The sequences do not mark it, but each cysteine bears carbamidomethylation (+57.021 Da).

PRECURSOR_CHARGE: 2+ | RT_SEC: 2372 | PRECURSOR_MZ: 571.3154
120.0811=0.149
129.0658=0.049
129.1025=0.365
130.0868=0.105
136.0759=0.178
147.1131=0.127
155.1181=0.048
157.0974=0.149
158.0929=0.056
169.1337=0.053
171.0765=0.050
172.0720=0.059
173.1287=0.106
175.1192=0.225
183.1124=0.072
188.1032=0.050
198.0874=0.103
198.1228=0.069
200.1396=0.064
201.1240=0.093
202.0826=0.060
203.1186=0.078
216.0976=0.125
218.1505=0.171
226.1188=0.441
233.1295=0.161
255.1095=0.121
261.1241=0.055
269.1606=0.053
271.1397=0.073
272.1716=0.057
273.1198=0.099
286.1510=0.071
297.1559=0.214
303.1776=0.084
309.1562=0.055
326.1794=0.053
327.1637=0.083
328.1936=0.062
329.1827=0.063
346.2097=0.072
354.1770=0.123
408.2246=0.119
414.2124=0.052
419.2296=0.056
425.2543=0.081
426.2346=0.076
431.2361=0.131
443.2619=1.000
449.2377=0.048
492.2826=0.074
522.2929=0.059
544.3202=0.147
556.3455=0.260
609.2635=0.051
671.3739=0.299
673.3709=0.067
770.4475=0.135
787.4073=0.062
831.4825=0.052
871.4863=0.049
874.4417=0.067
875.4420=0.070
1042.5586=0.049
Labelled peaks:
147.1131,y1
218.1505,y2
346.2097,y3
443.2619,y4
556.3455,y5
671.3739,y6
770.4475,y7
871.4863,y8
1042.5586,y10
157.0974,b2
271.1397,b3
130.0868,y1-NH3
200.1396,y2-H2O
201.1240,y2-NH3
329.1827,y3-NH3
425.2543,y4-H2O
426.2346,y4-NH3
354.1770,b4-H2O
129.1025,a2
172.0720,internal GN
188.1032,internal NT-CO
198.0874,internal NT-H2O
198.1228,internal PQ-CO
216.0976,internal NT
226.1188,internal PQ
255.1095,internal GNT-H2O
273.1198,internal GNT
297.1559,internal PQA
Possible sequences: {"VGNTVDLPQAK": 0.99}
Modified residues: none | Molecular formula: C49H84N14O17 | Calculated mass: 1140.6139 Da | Mass error: +2.1 ppm | Backbone bonds with an ion: 10 of 10 | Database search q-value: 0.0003 | From protein: YD repeat protein (TDE_1558, Q73MF0) | Position in protein: 1949-1959 | Organism: Treponema denticola | Measured neutral mass: 1140.616 Da | Residues the ladder does not order: none

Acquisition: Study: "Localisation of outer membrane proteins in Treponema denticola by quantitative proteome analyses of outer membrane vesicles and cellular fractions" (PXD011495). The sample was taken from Treponema denticola ATCC 35405. Conditions of this sample: strain: ATCC 35405. Protein cleavage by trypsin. Instrument: Q Exactive; fragmentation: HCD.